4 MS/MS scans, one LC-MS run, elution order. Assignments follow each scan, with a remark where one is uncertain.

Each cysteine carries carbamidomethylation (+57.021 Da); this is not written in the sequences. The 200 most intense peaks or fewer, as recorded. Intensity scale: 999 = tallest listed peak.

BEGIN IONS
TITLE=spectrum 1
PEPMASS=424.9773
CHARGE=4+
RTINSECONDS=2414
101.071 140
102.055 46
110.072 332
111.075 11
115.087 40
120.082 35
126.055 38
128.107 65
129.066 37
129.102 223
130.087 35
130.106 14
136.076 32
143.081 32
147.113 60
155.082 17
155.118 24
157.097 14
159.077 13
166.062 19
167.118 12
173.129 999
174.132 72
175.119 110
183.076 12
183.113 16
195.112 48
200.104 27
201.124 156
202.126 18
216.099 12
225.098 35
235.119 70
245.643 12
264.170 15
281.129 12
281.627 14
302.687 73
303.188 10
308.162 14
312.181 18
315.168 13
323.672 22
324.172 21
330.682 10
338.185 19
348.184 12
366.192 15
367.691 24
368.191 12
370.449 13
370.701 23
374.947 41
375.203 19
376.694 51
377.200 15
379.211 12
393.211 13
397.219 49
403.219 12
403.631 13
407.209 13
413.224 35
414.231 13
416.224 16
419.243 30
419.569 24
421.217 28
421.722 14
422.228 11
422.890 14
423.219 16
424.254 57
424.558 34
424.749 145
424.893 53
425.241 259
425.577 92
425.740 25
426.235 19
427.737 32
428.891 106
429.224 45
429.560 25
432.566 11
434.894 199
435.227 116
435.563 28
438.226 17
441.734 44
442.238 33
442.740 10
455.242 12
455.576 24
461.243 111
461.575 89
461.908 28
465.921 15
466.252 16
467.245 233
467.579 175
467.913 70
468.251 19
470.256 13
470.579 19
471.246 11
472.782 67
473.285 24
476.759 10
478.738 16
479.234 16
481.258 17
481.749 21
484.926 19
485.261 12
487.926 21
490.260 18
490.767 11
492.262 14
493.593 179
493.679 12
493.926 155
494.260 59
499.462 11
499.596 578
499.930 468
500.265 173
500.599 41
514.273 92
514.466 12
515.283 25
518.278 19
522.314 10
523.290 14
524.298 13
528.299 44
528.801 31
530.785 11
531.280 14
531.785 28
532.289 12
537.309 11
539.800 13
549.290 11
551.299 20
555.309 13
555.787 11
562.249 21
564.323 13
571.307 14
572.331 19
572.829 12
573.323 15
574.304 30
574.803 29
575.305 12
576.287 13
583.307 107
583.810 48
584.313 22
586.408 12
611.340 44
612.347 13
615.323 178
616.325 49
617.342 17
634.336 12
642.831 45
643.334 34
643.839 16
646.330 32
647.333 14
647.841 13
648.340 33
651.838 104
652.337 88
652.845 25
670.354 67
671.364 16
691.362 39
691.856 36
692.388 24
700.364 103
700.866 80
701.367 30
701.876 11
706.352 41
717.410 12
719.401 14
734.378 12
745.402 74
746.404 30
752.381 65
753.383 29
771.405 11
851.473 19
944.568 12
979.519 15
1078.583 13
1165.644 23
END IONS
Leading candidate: TVPPHSVQVHTTTHR
Posterior probability: 99%
Calculated monoisotopic mass: 1695.8805 Da
Precursor neutral mass: 1695.880 Da
Residues whose order the peaks leave open: T1-V2, Q8-V9
Peak labels: y1 +R 175.119 | y2 +H 312.181 | y3 +T 413.224 | y4 +T 514.273 | y5 +T 615.323 | y5++ 308.162 | y6 +H 752.381 | y6++ 376.694 | y8 +QV 979.519 | y8++ 490.260 | y9 +V 1078.583 | y10++ +S 583.307 | y11++ +H 651.838 | y11+++ 434.894 | y12++ +P 700.364 | y12+++ 467.245 | y13+++ +P 499.596 | y13++++ 374.947 | b2 +TV 201.124 | b12+++ 428.891 | y6-H2O 734.378 | y6-H2O++ 367.691 | y8-H2O++ 481.258 | y8-NH3++ 481.749 | y9-H2O++ 530.785 | y9-NH3++ 531.280 | y10-H2O++ 574.304 | y12-H2O++ 691.362 | b2-H2O 183.113 | a2 173.129 | int(PP-CO) 167.118 | int(PP) 195.112 | int(HS) 225.098 | int(PH) 235.119 | int(SVQ) 315.168 | int(VHT) 338.185 | int(PHSV) 421.217 | int(PPHSVQ) 646.330 | imm(Q) 101.071 | imm(H) 110.072 | imm(H) isotope 111.075 | a2 isotope 174.132 | b2 isotope 202.126 | y6-H2O++ isotope 368.191 | y3 isotope 414.231 | b12+++ isotope 429.224 | b12+++ 2nd isotope 429.560 | y11+++ isotope 435.227 | y11+++ 2nd isotope 435.563 | y12+++ isotope 467.579 | y12+++ 2nd isotope 467.913 | y12+++ 3rd isotope 468.251 | y8++ isotope 490.767 | y13+++ isotope 499.930 | y13+++ 2nd isotope 500.265 | y13+++ 3rd isotope 500.599 | y10-H2O++ isotope 574.803 | y10-H2O++ 2nd isotope 575.305 | y10++ isotope 583.810 | y10++ 2nd isotope 584.313 | y5 isotope 616.325 | int(PPHSVQ) isotope 647.333 | y11++ isotope 652.337 | y12++ isotope 700.866 | y12++ 2nd isotope 701.367 | y6 isotope 753.383

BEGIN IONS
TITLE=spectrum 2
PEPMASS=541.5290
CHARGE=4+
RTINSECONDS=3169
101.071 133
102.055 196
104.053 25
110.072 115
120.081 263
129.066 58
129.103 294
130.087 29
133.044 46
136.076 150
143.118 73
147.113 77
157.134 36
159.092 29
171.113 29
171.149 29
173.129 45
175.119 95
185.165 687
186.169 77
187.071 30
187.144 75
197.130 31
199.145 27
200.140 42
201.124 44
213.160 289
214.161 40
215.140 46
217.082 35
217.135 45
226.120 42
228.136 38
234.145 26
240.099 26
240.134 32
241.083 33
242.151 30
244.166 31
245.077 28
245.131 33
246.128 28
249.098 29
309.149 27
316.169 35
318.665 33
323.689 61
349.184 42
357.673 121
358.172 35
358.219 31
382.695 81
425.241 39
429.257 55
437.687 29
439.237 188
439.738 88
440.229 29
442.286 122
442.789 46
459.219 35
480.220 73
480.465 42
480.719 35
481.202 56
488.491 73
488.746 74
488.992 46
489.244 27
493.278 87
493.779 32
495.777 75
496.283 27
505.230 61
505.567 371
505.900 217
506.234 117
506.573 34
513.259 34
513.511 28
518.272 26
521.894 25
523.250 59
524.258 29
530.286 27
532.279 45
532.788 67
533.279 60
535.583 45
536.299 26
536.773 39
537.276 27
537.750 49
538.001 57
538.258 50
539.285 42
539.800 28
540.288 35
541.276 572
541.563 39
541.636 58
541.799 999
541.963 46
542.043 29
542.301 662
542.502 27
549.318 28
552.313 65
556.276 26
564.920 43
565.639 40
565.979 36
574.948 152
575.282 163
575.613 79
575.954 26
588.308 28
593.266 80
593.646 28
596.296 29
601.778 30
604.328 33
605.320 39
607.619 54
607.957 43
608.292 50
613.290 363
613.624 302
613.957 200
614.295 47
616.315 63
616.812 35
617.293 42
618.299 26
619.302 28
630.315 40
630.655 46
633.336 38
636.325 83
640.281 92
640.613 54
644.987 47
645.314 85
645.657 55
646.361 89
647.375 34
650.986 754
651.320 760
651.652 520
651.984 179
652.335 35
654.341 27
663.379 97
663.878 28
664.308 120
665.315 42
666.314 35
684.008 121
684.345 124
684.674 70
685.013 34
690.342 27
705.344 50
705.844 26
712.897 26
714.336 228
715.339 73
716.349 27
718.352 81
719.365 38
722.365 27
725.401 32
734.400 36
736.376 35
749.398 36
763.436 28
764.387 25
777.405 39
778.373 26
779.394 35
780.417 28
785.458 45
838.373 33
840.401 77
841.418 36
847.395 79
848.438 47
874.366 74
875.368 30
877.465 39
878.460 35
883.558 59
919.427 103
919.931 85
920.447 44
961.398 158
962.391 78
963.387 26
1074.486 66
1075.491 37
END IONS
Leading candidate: LVIDGRGHLQISCPHMSSR
Posterior probability: 99%
Calculated monoisotopic mass: 2162.0837 Da
Precursor neutral mass: 2162.087 Da
Residues whose order the peaks leave open: G5-L9
Peak labels: y1 +R 175.119 | y3 +SS 349.184 | y4 +M 480.220 | y5++ +H 309.149 | y6 +P 714.336 | y6++ 357.673 | y7 +C 874.366 | y7++ 437.687 | y8 +S 961.398 | y8++ 481.202 | y9 +I 1074.486 | y9++ 537.750 | y10++ +Q 601.778 | y15+++ 574.948 | y16++ +D 919.427 | y16+++ 613.290 | y17+++ +I 650.986 | y17++++ 488.491 | y18+++ +V 684.008 | y18++++ 513.259 | b2 +LV 213.160 | y10-NH3++ 593.266 | a2 185.165 | imm(Q) 101.071 | imm(M) 104.053 | imm(H) 110.072 | imm(C(cam)) 133.044 | a2 isotope 186.169 | b2 isotope 214.161 | y6++ isotope 358.172 | y17++++ isotope 488.746 | y18++++ isotope 513.511 | y15+++ isotope 575.282 | y15+++ 2nd isotope 575.613 | y16+++ isotope 613.624 | y16+++ 2nd isotope 613.957 | y16+++ 3rd isotope 614.295 | y17+++ isotope 651.320 | y17+++ 2nd isotope 651.652 | y17+++ 3rd isotope 651.984 | y18+++ isotope 684.345 | y18+++ 2nd isotope 684.674 | y18+++ 3rd isotope 685.013 | y6 isotope 715.339 | y6 2nd isotope 716.349 | y7 isotope 875.368 | y16++ isotope 919.931 | y9 isotope 1075.491

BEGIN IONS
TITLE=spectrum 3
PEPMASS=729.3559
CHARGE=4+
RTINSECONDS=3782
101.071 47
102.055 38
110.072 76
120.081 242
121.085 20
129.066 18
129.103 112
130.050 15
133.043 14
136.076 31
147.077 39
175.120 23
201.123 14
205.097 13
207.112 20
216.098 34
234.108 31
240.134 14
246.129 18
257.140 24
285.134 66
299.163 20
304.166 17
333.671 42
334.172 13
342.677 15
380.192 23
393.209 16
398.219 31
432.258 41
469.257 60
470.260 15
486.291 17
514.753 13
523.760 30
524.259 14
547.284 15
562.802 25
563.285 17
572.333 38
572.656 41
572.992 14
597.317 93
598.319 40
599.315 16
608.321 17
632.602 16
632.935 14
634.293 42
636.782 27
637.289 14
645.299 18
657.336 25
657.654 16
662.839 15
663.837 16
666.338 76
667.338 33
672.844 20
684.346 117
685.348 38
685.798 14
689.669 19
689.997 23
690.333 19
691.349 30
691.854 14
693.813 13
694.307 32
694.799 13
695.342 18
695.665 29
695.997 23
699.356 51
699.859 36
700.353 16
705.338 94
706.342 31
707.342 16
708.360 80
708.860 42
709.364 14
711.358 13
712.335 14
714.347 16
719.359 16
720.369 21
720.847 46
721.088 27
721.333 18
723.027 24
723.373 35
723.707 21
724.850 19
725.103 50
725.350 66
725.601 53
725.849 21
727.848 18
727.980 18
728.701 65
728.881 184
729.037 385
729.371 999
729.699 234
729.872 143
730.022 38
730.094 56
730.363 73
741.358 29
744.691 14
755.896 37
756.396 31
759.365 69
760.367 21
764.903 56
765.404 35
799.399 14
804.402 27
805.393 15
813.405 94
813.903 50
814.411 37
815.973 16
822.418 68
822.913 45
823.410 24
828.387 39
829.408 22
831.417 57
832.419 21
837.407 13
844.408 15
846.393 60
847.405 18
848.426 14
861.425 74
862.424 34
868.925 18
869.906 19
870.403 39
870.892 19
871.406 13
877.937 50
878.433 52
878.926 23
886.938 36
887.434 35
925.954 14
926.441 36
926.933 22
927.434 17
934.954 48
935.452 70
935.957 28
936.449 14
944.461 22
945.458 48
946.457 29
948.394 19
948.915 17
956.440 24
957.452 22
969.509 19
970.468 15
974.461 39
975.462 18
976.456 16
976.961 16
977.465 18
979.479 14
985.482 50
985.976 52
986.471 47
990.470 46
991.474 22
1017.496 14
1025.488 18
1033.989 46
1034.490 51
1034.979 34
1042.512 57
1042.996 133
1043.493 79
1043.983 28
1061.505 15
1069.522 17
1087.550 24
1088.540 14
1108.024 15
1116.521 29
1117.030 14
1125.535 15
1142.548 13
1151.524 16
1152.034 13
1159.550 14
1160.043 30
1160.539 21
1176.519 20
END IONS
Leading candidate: HFLAQSFNTNE[Dehydrated]DIAEKLQSPDDERK
Posterior probability: 55%
Competing matches: HFLAQSFNTNED[Dehydrated]IAEKLQSPDDERK (confidence 20%); HFLAQSFNT[Dehydrated]NEDIAEKLQSPDDERK (confidence 5%)
These differ only in where the modification sits.
Precursor neutral mass: 2913.394 Da
Peak labels under the best match: y3 +ERK 432.258 | y4 +D 547.284 | y6 +PD 759.365 | y6++ 380.192 | y7 +S 846.393 | y8 +Q 974.461 | y9 +L 1087.550 | y10++ +K 608.321 | y11++ +E 672.844 | y12++ +A 708.360 | y13++ +I 764.903 | y14++ +D 822.418 | y15++ +E[Dehydrated] 877.937 | y16++ +N 934.954 | y17++ +T 985.482 | y18++ +N 1042.512 | y18+++ 695.342 | y20++ +SF 1159.550 | y24+++ 926.441 | b2 +HF 285.134 | b3 +L 398.219 | b4 +A 469.257 | b5 +Q 597.317 | b5++ 299.163 | b6 +S 684.346 | b6++ 342.677 | b7 +F 831.417 | b8 +N 945.458 | b9++ +T 523.760 | b12++ +NE[Dehydrated]D 693.813 | b19+++ 719.359 | b22+++ +PDD 828.387 | y1-H2O 129.103 | y6-H2O 741.358 | y8-H2O 956.440 | y9-H2O 1069.522 | y10-H2O++ 599.315 | y11-H2O++ 663.837 | y12-H2O++ 699.356 | y13-H2O++ 755.896 | y15-H2O++ 868.925 | y16-H2O++ 925.954 | y18-NH3++ 1033.989 | b6-H2O 666.338 | b6-H2O++ 333.671 | b7-H2O 813.405 | b9-H2O++ 514.753 | b10-H2O 1142.548 | a2 257.140 | p-H2O++++ 724.850 | p-NH3++++ 725.103 | int(QS) 216.098 | imm(Q) 101.071 | imm(E) 102.055 | imm(H) 110.072 | imm(F) 120.081 | imm(F) isotope 121.085 | b6-H2O++ isotope 334.172 | b4 isotope 470.260 | b9++ isotope 524.259 | b5 isotope 598.319 | b6-H2O isotope 667.338 | b6 isotope 685.348 | y12-H2O++ isotope 699.859 | y12++ isotope 708.860 | y12++ 2nd isotope 709.364 | p-NH3++++ isotope 725.350 | p-NH3++++ 2nd isotope 725.601 | p-NH3++++ 3rd isotope 725.849 | y13-H2O++ isotope 756.396 | y6 isotope 760.367 | y13++ isotope 765.404 | b7-H2O isotope 814.411 | y14++ isotope 822.913 | y14++ 2nd isotope 823.410 | b7 isotope 832.419 | y15++ isotope 878.433 | y16++ isotope 935.452 | y16++ 2nd isotope 935.957 | b8 isotope 946.457 | y8-H2O isotope 957.452 | y8 isotope 975.462 | y8 2nd isotope 976.456 | y8 3rd isotope 977.465 | y17++ isotope 985.976 | y17++ 2nd isotope 986.471 | y18-NH3++ isotope 1034.490 | y20++ isotope 1160.043 | y20++ 2nd isotope 1160.539

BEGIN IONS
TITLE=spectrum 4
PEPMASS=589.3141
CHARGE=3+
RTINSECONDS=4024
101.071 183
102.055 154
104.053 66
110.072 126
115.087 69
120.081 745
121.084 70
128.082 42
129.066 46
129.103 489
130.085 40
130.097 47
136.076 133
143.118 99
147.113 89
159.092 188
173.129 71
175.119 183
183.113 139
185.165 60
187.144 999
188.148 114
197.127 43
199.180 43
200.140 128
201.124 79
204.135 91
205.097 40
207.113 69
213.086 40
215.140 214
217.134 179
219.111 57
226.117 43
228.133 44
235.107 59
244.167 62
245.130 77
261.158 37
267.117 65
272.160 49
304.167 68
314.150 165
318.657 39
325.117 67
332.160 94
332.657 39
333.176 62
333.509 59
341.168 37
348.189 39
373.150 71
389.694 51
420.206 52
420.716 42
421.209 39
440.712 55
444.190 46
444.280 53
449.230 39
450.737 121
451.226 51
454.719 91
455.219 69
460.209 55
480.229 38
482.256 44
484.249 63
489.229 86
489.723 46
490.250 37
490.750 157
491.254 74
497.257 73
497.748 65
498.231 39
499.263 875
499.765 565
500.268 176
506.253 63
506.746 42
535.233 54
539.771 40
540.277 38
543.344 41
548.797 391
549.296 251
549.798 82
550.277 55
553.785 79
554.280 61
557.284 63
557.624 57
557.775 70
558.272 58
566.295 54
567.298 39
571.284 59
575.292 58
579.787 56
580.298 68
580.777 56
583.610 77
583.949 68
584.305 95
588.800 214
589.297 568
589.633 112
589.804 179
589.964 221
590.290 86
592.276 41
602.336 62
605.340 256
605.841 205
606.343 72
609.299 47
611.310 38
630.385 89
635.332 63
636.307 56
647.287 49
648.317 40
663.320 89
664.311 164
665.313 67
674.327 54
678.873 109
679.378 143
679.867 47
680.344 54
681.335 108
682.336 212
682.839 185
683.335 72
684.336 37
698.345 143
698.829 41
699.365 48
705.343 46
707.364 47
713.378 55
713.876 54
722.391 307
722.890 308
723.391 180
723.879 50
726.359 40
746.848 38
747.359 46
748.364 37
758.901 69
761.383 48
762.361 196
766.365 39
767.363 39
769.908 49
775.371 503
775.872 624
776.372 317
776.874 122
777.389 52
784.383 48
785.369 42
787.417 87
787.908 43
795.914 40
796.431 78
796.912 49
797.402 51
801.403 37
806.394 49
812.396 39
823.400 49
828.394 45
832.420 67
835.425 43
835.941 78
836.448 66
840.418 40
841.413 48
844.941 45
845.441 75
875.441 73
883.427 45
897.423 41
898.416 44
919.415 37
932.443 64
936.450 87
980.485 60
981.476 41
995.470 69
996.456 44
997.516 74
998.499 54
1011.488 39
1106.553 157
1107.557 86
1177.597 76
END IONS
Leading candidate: TLGKWAGLCKIDSEGK with an M+3 precursor
Posterior probability: 95%
Calculated monoisotopic mass: 1761.9084 Da
Precursor neutral mass: 1764.920 Da (M+3 peak)
Residues whose order the peaks leave open: T1-L2, G7-L8, C9-K10
Peak labels: y1 +K 147.113 | y2 +G 204.135 | y3 +E 333.176 | y4 +S 420.206 | y5 +D 535.233 | y6 +I 648.317 | y8 +CK 936.450 | y10 +GL 1106.553 | y10++ 553.785 | y11 +A 1177.597 | y12++ +W 682.336 | b2 +TL 215.140 | b3 +G 272.160 | y1-H2O 129.103 | y1-NH3 130.085 | y8-NH3 919.415 | y8-NH3++ 460.209 | y11-H2O++ 580.298 | y11-NH3++ 580.777 | b2-H2O 197.127 | b13-NH3++ 707.364 | a2 187.144 | a3 244.167 | imm(E) 102.055 | imm(W) 159.092 | a2 isotope 188.148 | y12++ isotope 682.839 | y12++ 2nd isotope 683.335 | y10 isotope 1107.557

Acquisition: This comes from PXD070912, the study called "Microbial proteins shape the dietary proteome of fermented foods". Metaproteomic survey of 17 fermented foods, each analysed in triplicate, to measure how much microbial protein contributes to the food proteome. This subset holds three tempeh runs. Digest: trypsin. Acquisition details: instrument Orbitrap Exploris 480, fragmentation HCD.